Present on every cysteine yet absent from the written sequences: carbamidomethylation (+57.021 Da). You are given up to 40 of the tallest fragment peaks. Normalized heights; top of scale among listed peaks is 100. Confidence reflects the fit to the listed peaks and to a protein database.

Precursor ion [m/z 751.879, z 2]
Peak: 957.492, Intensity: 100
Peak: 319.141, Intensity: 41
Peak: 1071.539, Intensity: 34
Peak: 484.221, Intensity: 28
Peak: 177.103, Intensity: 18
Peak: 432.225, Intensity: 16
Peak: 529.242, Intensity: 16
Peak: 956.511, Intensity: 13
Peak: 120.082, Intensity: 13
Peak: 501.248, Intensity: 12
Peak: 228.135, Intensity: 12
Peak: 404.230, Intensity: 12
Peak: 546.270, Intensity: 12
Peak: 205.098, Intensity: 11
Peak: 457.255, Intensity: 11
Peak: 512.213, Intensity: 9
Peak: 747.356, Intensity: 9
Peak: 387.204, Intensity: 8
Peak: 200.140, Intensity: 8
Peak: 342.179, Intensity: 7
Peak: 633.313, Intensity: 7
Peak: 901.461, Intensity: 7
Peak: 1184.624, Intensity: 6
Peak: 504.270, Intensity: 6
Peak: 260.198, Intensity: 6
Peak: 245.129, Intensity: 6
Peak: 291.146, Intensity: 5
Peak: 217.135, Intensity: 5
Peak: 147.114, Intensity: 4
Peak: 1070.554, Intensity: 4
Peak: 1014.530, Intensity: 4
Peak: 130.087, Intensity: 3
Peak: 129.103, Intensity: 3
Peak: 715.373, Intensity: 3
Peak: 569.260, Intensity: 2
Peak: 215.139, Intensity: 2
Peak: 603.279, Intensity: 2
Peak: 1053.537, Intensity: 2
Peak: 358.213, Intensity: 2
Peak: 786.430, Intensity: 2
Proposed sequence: GFNLNPLNQ(deam)DELK - fairly confident; GFNLNPLN(deam)QDELK - doubtful
The fragments leave the site open.
Bonds covered: 9 of 12
Protein match: p53 and DNA damage-regulated protein 1 (PDRG1, Q9NUG6)
Taxon: Homo sapiens
Neutral mass: 1501.743 Da
Matched peaks for the first candidate: 957.492: y8, 319.141: b3, 1071.539: y9, 177.103: a2, 432.225: b4, 529.242: b5-NH3, 120.082: Imm-F, 228.135: internal NL, 404.230: a4, 546.270: b5, 205.098: b2, 747.356: y6, 200.140: internal NL-CO, 342.179: internal NLN, 633.313: y5, 1184.624: y10, 504.270: y4, 260.198: y2, 291.146: a3, 147.114: y1, 130.087: y1-NH3, 129.103: y1-H2O, 569.260: internal PLNQ(deam)D

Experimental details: Origin (species): Homo sapiens. Proteins were digested with trypsin. Method used for fragmentation: HCD.